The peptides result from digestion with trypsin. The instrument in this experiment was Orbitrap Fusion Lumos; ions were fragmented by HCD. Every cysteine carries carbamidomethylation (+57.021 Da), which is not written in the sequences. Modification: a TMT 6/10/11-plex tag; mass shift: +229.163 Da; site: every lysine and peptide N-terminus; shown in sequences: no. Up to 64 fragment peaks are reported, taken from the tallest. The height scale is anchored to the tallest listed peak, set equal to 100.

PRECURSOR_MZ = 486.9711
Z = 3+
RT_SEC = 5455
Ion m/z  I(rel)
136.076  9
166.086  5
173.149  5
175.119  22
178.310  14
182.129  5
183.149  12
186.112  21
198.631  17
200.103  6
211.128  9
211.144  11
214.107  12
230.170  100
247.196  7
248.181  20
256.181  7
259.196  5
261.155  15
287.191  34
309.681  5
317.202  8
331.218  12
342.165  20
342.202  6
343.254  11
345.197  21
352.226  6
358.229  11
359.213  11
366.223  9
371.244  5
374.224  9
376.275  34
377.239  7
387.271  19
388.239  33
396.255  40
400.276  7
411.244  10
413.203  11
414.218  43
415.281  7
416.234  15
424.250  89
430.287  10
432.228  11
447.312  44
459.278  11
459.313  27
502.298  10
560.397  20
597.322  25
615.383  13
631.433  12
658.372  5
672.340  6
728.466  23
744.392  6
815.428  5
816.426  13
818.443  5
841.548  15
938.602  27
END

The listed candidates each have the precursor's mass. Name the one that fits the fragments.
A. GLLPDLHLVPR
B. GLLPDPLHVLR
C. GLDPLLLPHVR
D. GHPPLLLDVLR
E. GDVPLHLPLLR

Answer: D, GHPPLLLDVLR. Matches among the b and y ions: 4 for A, 4 for B, 4 for C, 12 for D and 2 for E.

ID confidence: 99%
Peak annotations:
  175.119 y1
  230.170 tag ion
  259.196 a1
  261.155 b3^2
  287.191 b1
  309.681 b4^2
  342.202 internal-LLD
  366.223 b5^2
  387.271 y3
  396.255 a2
  424.250 b2
  502.298 y4
  615.383 y5
  728.466 y6
  841.548 y7
  938.602 y8